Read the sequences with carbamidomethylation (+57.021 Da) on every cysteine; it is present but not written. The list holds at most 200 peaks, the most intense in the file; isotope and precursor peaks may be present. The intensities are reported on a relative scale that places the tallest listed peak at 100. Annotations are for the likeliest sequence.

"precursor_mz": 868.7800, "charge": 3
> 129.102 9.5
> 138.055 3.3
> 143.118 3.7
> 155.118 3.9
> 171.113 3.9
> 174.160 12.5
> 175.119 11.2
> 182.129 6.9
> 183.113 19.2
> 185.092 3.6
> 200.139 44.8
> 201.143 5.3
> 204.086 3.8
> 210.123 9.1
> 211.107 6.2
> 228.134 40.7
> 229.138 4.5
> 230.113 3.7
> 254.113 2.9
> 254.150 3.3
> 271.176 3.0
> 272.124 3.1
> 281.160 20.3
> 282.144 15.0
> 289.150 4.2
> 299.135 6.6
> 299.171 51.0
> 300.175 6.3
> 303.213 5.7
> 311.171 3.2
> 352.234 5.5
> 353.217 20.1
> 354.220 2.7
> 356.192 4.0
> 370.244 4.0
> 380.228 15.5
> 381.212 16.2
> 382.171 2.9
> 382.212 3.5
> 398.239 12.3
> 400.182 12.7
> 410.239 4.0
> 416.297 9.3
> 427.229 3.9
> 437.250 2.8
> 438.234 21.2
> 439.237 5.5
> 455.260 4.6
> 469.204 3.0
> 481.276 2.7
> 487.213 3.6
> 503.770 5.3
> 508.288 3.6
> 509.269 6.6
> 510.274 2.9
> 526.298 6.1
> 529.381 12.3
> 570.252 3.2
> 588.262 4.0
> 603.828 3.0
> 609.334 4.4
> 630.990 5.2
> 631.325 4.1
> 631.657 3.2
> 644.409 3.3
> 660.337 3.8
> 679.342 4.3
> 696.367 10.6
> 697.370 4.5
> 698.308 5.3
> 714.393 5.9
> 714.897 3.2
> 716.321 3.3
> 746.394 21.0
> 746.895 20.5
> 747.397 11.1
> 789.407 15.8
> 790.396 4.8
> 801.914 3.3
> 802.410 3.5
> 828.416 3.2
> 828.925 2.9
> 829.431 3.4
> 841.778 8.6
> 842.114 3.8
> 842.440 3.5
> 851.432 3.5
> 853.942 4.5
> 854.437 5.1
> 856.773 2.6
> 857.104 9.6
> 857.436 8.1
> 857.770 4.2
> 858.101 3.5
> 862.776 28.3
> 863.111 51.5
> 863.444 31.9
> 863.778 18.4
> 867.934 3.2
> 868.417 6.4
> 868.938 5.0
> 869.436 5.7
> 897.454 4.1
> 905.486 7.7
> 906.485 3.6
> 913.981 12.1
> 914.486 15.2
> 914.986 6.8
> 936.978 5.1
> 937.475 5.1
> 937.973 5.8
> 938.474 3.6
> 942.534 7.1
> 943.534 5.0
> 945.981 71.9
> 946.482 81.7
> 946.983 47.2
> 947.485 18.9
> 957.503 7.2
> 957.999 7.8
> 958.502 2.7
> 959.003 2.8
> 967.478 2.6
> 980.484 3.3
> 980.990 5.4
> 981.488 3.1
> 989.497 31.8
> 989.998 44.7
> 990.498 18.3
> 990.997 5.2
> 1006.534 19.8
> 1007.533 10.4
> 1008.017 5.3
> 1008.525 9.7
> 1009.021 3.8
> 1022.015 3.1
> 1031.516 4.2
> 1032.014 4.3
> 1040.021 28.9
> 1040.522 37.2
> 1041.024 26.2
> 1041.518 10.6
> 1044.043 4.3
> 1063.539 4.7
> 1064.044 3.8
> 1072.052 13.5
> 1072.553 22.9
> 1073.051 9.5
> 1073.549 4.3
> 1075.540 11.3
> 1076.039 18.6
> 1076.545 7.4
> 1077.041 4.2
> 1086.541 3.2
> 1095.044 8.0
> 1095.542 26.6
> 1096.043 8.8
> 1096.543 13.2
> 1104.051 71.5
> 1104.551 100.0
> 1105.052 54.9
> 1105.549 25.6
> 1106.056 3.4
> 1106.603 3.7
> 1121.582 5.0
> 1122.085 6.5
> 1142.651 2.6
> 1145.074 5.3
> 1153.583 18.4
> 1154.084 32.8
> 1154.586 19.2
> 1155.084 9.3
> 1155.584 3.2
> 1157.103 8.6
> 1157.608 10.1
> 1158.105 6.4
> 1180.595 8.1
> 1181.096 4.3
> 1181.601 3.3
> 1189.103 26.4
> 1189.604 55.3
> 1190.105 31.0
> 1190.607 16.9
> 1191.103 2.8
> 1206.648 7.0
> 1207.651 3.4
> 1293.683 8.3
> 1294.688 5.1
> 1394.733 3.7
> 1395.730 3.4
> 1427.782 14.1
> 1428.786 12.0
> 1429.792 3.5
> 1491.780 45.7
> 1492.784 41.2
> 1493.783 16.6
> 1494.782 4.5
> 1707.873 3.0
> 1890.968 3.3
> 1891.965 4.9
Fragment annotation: 143.118 internal VA-CO, 171.113 internal VA, 175.119 y1, 185.092 internal SP, 200.139 a2, 201.143 a2 isotope, 210.123 b2-H2O, 211.107 b2-NH3, 228.134 b2, 229.138 b2 isotope, 230.113 internal GAT, 254.113 internal SPS-H2O, 271.176 a3, 272.124 internal SPS, 281.160 b3-H2O, 282.144 b3-NH3, 299.171 b3, 300.175 b3 isotope, 303.213 y2, 370.244 a4, 380.228 b4-H2O, 381.212 b4-NH3, 382.212 b4-NH3 isotope, 398.239 b4, 400.182 internal PSSQ, 416.297 y3, 437.250 b5-H2O, 438.234 b5-NH3, 439.237 b5-NH3 isotope, 455.260 b5, 503.770 y8++, 508.288 b6-H2O, 509.269 b6-NH3, 510.274 b6-NH3 isotope, 526.298 b6, 529.381 y4, 603.828 y10++, 609.334 b7-H2O, 644.409 y5, 696.367 b8-H2O, 697.370 b8-H2O isotope, 714.393 y13-CH4SO++, 714.897 y13-CH4SO++ isotope, 746.394 y13++, 746.895 y13++ isotope, 747.397 y13++ 2nd isotope, 801.914 y14-NH3++, 802.410 y14-NH3++ isotope, 853.942 y15++, 854.437 y15++ isotope, 862.776 prec-H2O+++, 863.111 prec-NH3+++, 863.444 prec-NH3+++ isotope, 863.778 prec-NH3+++ 2nd isotope, 897.454 y16++, 905.486 y7, 906.485 y7 isotope, 913.981 y17-CH4SO++, 914.486 y17-CH4SO++ isotope, 914.986 y17-CH4SO++ 2nd isotope, 936.978 y17-H2O++, 937.475 y17-H2O++ isotope, 937.973 y17-H2O++ 2nd isotope, 938.474 y17-H2O++ 3rd isotope, 942.534 y8-CH4SO, 943.534 y8-CH4SO isotope, 945.981 y17++, 946.482 y17++ isotope, 946.983 y17++ 2nd isotope, 947.485 y17++ 3rd isotope, 957.503 y18-CH4SO++, 957.999 y18-CH4SO++ isotope, 958.502 y18-CH4SO++ 2nd isotope, 959.003 y18-CH4SO++ 3rd isotope, 967.478 b11-H2O, 980.484 y18-H2O++, 980.990 y18-NH3++, 981.488 y18-NH3++ isotope, 989.497 y18++, 989.998 y18++ isotope, 990.498 y18++ 2nd isotope, 990.997 y18++ 3rd isotope, 1006.534 y8, 1007.533 y8 isotope, 1008.017 y19-CH4SO++, 1008.525 y19-CH4SO++ isotope, 1009.021 y19-CH4SO++ 2nd isotope, 1031.516 y19-NH3++, 1032.014 y19-NH3++ isotope, 1040.021 y19++, 1040.522 y19++ isotope, 1041.024 y19++ 2nd isotope, 1041.518 y19++ 3rd isotope, 1072.052 y21-CH4SO++, 1072.553 y21-CH4SO++ isotope, 1073.051 y21-CH4SO++ 2nd isotope, 1073.549 y21-CH4SO++ 3rd isotope, 1075.540 y20++, 1076.039 y20++ isotope, 1076.545 y20++ 2nd isotope, 1077.041 y20++ 3rd isotope, 1095.044 y21-H2O++, 1095.542 b12-H2O, 1096.543 b12-H2O isotope, 1104.051 y21++, 1104.551 y21++ isotope, 1105.052 y21++ 2nd isotope, 1105.549 y21++ 3rd isotope, 1121.582 y22-CH4SO++, 1122.085 y22-CH4SO++ isotope, 1142.651 y10-CH4SO, 1145.074 y22-NH3++, 1153.583 y22++, 1154.084 y22++ isotope, 1154.586 y22++ 2nd isotope, 1155.084 y22++ 3rd isotope, 1157.103 y23-CH4SO++, 1157.608 y23-CH4SO++ isotope, 1158.105 y23-CH4SO++ 2nd isotope, 1180.595 y23-NH3++, 1181.096 y23-NH3++ isotope, 1181.601 y23-NH3++ 2nd isotope, 1189.103 y23++, 1189.604 y23++ isotope, 1190.105 y23++ 2nd isotope, 1190.607 y23++ 3rd isotope, 1206.648 y10, 1207.651 y10 isotope, 1293.683 y11, 1294.688 y11 isotope, 1394.733 y12, 1395.730 y12 isotope, 1427.782 y13-CH4SO, 1428.786 y13-CH4SO isotope, 1429.792 y13-CH4SO 2nd isotope, 1491.780 y13, 1492.784 y13 isotope, 1493.783 y13 2nd isotope, 1494.782 y13 3rd isotope, 1890.968 y17, 1891.965 y17 isotope
Top candidate: QVAVGATSPSSQPTSTVTNM(+15.99)DILKR
Probability: 99%
Close rivals: nothing close
PTMs: oxidation on M20
Formula: C108H186N32O40S
Calculated mass: 2603.3225 Da
Precursor mass error: -1.7 ppm
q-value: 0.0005
Residues whose order the peaks leave open: Q1-V2, S11-Q12, T16-V17, N19-M20

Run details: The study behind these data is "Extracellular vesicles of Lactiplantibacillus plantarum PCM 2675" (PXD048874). Experimental condition: organism: Lactiplantibacillus plantarum; strain: PCM 2675; material: extracellular vesicles; medium: MRS agar. Digestion enzyme: trypsin. Mass spectrometer used: Q Exactive HF.